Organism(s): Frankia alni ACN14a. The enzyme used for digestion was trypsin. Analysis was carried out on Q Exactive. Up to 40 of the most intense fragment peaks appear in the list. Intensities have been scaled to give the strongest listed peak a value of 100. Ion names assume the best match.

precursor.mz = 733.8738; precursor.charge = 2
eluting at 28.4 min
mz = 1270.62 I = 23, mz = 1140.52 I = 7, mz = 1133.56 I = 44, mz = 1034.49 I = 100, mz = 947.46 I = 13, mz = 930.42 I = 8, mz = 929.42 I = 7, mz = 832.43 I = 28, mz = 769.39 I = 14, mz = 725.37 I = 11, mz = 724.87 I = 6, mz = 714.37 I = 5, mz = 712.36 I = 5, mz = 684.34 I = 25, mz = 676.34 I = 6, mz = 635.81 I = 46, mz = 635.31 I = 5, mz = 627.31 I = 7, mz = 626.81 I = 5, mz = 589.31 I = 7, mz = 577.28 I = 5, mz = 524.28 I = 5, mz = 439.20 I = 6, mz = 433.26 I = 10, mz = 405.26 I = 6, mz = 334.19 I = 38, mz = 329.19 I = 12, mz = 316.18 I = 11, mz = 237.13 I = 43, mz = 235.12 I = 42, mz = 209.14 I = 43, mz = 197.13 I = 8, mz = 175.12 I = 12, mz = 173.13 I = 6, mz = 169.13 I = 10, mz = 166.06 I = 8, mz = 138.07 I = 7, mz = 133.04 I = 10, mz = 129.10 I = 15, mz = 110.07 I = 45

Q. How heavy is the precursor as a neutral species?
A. By the relation M = (m/z − 1.00728) × 2, M is 1465.733 Da.

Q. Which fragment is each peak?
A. 175.12 (y1), 329.19 (y3), 589.31 (y5), 676.34 (y6), 832.43 (y8), 947.46 (y9), 1034.49 (y10), 1133.56 (y11), 1270.62 (y12), 635.81 (y12++), 684.34 (y13++), 197.13 (b2), 334.19 (b3), 433.26 (b4), 635.31 (b6), 626.81 (y12-H2O++), 316.18 (b3-H2O), 169.13 (a2), 405.26 (a4), 724.87 (p-H2O++), 209.14 (internal HV-CO), 235.12 (internal PH), 237.13 (internal HV), 439.20 (internal HVSD), 110.07 (imm. H), 627.31 (y12-H2O++ isotope)

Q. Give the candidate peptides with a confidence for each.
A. VPHVSDVGSPYGPR
Certainty: 99%

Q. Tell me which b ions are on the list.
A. b2, b3, b4 and b6.

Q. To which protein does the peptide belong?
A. Integral membrane export protein (FRAAL1424, Q0RQU1), residues 98 to 111.